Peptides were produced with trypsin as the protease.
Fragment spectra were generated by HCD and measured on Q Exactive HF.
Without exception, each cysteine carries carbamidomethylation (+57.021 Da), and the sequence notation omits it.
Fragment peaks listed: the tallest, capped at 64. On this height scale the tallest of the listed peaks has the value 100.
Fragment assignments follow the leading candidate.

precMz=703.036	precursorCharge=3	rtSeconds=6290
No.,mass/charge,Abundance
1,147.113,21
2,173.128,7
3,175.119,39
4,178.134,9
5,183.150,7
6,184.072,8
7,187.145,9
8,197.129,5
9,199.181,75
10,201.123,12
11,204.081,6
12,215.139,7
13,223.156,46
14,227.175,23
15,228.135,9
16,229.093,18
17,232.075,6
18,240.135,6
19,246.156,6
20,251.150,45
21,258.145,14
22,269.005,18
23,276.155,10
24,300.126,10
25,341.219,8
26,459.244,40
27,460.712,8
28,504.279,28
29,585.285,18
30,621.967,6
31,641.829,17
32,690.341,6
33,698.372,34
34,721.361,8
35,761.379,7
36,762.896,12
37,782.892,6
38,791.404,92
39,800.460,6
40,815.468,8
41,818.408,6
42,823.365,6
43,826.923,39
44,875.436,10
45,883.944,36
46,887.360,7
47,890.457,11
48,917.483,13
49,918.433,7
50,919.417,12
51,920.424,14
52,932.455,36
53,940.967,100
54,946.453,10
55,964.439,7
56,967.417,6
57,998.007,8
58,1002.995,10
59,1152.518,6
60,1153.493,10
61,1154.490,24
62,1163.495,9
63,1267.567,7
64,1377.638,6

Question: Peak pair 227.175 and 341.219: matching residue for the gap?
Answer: Spacing 114.044 -> asparagine (N), residue mass 114.043.

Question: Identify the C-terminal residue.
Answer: Arginine, symbol R.

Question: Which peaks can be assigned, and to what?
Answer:
175.12 → y1 +R
504.28 → y4 +VTE
690.34 → y6 +AD
917.48 → y8 +AR
459.24 → y8++
585.29 → y10++ +HD
641.83 → y11++ +L
698.37 → y12++ +L
762.90 → y13++ +E
791.40 → y14++ +G
826.92 → y15++ +A
883.94 → y16++ +N
940.97 → y17++ +N
227.18 → b2 +LI
341.22 → b3 +N
782.89 → y14-NH3++
818.41 → y15-NH3++
875.44 → y16-NH3++
932.46 → y17-NH3++
199.18 → a2
173.13 → internal VT-CO
201.12 → internal VT
223.16 → internal LH-CO
228.14 → internal IN
229.09 → internal NN
251.15 → internal LH

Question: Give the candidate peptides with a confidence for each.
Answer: {"LINNAGELLHDARADVTER": "99%"}